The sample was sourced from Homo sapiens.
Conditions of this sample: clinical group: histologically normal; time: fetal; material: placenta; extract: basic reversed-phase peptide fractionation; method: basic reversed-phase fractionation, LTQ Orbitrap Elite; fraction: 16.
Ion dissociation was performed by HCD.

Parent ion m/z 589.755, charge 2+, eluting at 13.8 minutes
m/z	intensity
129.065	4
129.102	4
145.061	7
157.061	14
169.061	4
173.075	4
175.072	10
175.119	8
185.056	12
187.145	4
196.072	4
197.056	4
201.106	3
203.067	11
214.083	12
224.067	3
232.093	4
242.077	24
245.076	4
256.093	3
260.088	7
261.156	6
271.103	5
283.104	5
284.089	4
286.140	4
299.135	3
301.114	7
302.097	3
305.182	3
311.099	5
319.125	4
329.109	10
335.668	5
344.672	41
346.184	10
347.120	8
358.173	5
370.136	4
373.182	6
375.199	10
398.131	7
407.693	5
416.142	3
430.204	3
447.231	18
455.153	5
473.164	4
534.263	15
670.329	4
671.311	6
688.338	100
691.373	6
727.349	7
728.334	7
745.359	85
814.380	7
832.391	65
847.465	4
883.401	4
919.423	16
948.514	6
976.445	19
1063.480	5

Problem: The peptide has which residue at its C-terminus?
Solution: Residue: arginine (R).

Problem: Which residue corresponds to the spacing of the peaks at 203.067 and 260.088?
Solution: The interval measures 57.021 and matches glycine (G), residue mass 57.021.

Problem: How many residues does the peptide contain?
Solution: A total of 13 residues.

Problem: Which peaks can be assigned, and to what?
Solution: 175.119 y1, 346.184 y3, 447.231 y4, 534.263 y5, 688.338 y7, 344.672 y7^2+, 745.359 y8, 373.182 y8^2+, 832.391 y9, 919.423 y10, 976.445 y11, 1063.480 y12, 203.067 b2, 260.088 b3, 347.120 b4, 430.204 y4-NH3, 670.329 y7-H2O, 671.311 y7-NH3, 335.668 y7-H2O^2+, 727.349 y8-H2O, 728.334 y8-NH3, 814.380 y9-H2O, 407.693 y9-H2O^2+, 185.056 b2-H2O, 242.077 b3-H2O, 329.109 b4-H2O, 416.142 b5-H2O, 473.164 b6-H2O, 175.072 a2, 232.093 a3, 319.125 a4, 145.061 internal SG, 299.135 internal SGPG

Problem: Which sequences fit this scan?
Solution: N(+0.98)SGSSGPGSTGNR
Est. probability: 99%